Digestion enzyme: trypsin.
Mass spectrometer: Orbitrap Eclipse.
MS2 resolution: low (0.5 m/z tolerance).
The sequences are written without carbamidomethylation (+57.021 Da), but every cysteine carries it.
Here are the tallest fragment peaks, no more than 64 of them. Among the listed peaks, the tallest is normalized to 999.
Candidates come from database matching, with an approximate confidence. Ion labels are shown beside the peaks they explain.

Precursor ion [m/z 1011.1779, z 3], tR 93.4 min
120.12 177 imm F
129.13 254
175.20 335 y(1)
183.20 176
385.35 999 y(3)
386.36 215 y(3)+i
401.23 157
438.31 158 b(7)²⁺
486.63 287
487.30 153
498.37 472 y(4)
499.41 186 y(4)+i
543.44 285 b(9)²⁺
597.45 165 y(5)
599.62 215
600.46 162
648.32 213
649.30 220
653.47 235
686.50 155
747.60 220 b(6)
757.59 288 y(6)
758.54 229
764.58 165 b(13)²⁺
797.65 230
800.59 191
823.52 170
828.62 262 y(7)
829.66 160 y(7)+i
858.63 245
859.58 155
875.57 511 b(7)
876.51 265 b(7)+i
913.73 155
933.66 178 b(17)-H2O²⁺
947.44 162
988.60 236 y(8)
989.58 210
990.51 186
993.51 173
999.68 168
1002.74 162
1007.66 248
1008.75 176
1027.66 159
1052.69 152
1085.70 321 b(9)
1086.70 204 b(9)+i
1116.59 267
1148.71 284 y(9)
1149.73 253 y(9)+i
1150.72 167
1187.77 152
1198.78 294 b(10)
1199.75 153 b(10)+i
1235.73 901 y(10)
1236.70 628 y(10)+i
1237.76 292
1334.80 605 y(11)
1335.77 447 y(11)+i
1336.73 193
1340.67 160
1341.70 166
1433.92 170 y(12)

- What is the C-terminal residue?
  Arginine (R).

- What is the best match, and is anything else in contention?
  * NIKFDEQPLLVDDAVVSCCACVLPLR | 0.99

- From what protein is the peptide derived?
  Uncharacterized protein (TGME49_219710, S8FZD4), residues 397 to 422.